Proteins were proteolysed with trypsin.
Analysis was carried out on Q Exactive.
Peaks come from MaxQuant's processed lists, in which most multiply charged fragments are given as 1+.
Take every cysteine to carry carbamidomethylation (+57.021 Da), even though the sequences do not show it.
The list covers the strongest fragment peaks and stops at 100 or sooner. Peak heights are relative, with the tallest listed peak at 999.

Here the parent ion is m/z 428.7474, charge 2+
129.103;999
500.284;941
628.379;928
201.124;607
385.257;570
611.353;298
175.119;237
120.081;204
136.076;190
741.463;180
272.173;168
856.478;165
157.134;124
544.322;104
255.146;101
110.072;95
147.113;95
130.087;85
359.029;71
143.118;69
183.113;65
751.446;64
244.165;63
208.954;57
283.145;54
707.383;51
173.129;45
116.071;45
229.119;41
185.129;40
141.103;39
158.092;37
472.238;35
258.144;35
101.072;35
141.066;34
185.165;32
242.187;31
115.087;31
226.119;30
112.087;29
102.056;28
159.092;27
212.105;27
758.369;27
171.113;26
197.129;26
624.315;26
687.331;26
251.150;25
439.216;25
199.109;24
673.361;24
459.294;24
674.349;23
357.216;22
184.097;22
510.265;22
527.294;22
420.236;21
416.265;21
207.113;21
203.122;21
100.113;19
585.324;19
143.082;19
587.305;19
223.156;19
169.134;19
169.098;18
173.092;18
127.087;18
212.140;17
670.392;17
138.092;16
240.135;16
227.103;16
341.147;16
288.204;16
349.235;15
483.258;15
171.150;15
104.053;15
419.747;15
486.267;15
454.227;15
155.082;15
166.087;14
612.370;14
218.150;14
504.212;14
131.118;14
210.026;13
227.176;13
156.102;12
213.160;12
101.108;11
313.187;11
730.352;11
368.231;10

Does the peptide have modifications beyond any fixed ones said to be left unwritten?
No modification to report.

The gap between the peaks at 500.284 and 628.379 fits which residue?
They sit 128.095 apart, and that matches lysine (K) (residue mass 128.095).

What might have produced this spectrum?
DLKDLPR (confidence 0.99)

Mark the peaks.
101.108 is imm(K), 112.087 is imm(R-NH3), 158.092 is y1-NH3, 175.119 is y1, 201.124 is a2, 229.119 is b2, 242.187 is internal LK, 255.146 is y2-NH3, 272.173 is y2, 357.216 is b3, 368.231 is y3-NH3, 385.257 is y3, 419.747 is precursor-H2O²⁺, 420.236 is precursor-NH3²⁺, 454.227 is b4-H2O, 472.238 is b4, 483.258 is y4-NH3, 500.284 is y4, 585.324 is b5, 611.353 is y5-NH3, 628.379 is y5, 741.463 is y6